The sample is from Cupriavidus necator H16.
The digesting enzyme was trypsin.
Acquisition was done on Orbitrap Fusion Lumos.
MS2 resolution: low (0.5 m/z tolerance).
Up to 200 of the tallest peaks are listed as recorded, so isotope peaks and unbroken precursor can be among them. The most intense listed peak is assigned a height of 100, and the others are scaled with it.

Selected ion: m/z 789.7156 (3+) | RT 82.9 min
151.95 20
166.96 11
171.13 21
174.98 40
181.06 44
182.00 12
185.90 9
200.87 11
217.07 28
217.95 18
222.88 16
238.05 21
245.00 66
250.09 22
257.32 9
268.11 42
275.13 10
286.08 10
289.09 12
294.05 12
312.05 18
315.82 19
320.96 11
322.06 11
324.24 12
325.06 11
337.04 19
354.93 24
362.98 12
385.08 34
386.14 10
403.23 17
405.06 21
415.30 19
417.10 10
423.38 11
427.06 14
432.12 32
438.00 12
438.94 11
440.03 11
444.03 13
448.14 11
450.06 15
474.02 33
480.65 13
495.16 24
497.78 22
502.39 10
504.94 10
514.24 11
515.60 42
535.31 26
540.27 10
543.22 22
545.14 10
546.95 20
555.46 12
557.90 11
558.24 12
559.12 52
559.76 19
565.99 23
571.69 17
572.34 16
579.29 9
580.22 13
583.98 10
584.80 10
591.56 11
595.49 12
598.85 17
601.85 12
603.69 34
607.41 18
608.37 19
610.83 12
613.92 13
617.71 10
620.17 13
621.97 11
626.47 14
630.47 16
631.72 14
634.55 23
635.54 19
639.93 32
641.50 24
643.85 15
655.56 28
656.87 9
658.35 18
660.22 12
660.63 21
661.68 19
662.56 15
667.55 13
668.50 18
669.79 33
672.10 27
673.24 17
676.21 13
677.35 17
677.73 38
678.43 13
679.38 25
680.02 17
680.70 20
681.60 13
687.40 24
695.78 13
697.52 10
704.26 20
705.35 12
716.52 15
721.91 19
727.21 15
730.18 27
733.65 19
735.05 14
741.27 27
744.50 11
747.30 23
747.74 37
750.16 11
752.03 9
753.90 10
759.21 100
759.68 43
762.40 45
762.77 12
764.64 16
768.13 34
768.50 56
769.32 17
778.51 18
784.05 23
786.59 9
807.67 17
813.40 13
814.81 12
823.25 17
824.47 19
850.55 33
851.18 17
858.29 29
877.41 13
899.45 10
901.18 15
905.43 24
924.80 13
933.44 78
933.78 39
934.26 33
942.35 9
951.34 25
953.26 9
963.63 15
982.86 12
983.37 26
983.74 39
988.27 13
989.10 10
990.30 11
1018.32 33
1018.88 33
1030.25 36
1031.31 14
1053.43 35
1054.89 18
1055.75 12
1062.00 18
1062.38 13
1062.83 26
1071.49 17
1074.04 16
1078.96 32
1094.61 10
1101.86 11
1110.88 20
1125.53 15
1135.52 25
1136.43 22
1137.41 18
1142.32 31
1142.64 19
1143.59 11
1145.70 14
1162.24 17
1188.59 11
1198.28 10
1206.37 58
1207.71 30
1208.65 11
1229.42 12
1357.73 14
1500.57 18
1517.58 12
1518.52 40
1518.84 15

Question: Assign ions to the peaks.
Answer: y1 at 174.98, y3 at 432.12, y4 at 545.14, y5 at 673.24, y7 at 877.41, y9 at 1135.52, y10 at 1206.37, y10++ at 603.69, y11++ at 660.22, y13 at 1517.58, y13++ at 759.21, y14++ at 823.25, y16++ at 933.44, y17++ at 982.86, y18++ at 1018.32, y19++ at 1062.00, b2 at 245.00, b6 at 559.12, y2-H2O at 286.08, b4-H2O at 385.08, b10-H2O++ at 515.60, b4-H2O iso1 at 386.14, y9 iso1 at 1136.43

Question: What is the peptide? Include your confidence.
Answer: M[Oxidation]PSAVGYQPTLAEEM[Oxidation]GKLQER
Estimated probability: 99%

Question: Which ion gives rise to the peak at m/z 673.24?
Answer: That peak, m/z 673.24, is y5: the last 5 residues (KLQER), charge 1+.

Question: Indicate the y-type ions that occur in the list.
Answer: y1, y3, y4, y5, y7, y9, y10, y11, y13, y14, y16, y17, y18 and y19.